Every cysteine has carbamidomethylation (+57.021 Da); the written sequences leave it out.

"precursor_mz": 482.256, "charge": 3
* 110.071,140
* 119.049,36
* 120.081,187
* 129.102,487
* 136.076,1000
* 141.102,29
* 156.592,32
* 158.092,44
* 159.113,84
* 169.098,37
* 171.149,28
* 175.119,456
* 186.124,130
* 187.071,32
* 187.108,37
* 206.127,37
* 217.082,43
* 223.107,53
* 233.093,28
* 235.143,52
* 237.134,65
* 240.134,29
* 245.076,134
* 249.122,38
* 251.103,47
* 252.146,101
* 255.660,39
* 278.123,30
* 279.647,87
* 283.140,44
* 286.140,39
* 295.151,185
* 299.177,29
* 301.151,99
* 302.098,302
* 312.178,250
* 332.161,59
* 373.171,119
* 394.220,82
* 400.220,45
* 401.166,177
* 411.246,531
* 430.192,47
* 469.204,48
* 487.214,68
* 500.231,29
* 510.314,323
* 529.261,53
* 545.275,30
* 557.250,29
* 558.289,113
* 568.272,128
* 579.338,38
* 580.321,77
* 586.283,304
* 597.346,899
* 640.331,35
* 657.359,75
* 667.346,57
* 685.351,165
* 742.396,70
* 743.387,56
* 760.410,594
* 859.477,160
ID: GKDEGVVYSVVHR
Probability correct: 99%
Modifications: none | Elemental formula: C63H101N19O20 | Explained intensity: 84% | Bond coverage: 11 of 12 | Residues whose order the peaks leave open: G1-K2
Annotated peaks: [(110.071, "immonium H"), (136.076, "immonium Y"), (156.592, "y2²⁺"), (158.092, "y1-NH3"), (159.113, "int SV-CO"), (169.098, "b2-NH3"), (175.119, "y1"), (186.124, "b2"), (187.071, "int EG"), (187.108, "int SV"), (206.127, "y3²⁺"), (217.082, "int DE-CO"), (223.107, "int YS-CO"), (233.093, "int YS-H2O"), (237.134, "int VH"), (245.076, "int DE"), (251.103, "int YS"), (255.660, "y4²⁺"), (283.140, "b3-H2O"), (286.140, "int EGV"), (295.151, "y2-NH3"), (299.177, "y5²⁺"), (301.151, "b3"), (302.098, "int DEG"), (312.178, "y2"), (373.171, "int KDE"), (394.220, "y3-NH3"), (401.166, "int DEGV"), (411.246, "y3"), (430.192, "b4"), (469.204, "b5-H2O"), (487.214, "b5"), (510.314, "y4"), (558.289, "b11-H2O²⁺"), (568.272, "b6-H2O"), (579.338, "y5-H2O"), (580.321, "y5-NH3"), (586.283, "b6"), (597.346, "y5"), (657.359, "a7"), (667.346, "b7-H2O"), (685.351, "b7"), (742.396, "y6-H2O"), (743.387, "y6-NH3"), (760.410, "y6"), (859.477, "y7")]

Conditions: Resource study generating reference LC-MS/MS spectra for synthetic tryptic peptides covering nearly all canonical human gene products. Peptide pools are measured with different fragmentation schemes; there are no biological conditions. Experimental condition: run type: standard. Fragmentation was carried out by HCD. Sample: chemically synthesised peptides.